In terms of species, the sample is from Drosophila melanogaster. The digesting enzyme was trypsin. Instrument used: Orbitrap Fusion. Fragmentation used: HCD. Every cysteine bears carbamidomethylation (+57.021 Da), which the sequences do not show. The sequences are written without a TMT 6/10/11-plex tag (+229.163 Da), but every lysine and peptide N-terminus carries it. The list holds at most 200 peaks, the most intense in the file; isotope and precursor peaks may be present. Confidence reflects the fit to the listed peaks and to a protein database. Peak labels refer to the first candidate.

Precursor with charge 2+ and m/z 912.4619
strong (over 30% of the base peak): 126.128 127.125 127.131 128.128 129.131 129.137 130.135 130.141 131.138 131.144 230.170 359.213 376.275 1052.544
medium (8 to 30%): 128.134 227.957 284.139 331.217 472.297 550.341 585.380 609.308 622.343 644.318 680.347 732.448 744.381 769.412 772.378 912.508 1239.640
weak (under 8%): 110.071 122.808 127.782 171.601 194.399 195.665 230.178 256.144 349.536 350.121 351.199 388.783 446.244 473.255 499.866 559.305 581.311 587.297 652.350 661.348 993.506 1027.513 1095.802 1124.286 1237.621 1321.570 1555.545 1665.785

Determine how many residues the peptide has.
11 residues.

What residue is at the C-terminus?
Lysine (K)

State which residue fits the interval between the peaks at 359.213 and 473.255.
It works out to 114.042, which fits asparagine (N) (residue mass 114.043).

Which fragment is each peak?
376.275	y_1 +K
622.343	y_3 +MD
769.412	y_4 +F
1052.544	y_6 +PW
1237.621	y_8 +GQ
359.213	b_1 +E
473.255	b_2 +N
587.297	b_3 +N
644.318	b_4 +G
772.378	b_5 +Q
331.217	a_1
559.305	a_3
744.381	a_5
230.170	tag ion
126.128	reporter ion
127.125	reporter ion
127.131	reporter ion
128.128	reporter ion
128.134	reporter ion
129.131	reporter ion
129.137	reporter ion
130.135	reporter ion
130.141	reporter ion
131.138	reporter ion
131.144	reporter ion

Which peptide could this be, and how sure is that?
ENNGQPWFMDK - firm

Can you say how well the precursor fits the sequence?
A theoretical m/z of 912.4612 puts the error at +0.8 ppm.

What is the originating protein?
Methionine aminopeptidase (MAP1A, Q9VC48), residues 363 to 373.

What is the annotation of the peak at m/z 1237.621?
That's y_8 at m/z 1237.621, in other words the last 8 residues (GQPWFMDK), charge 1+.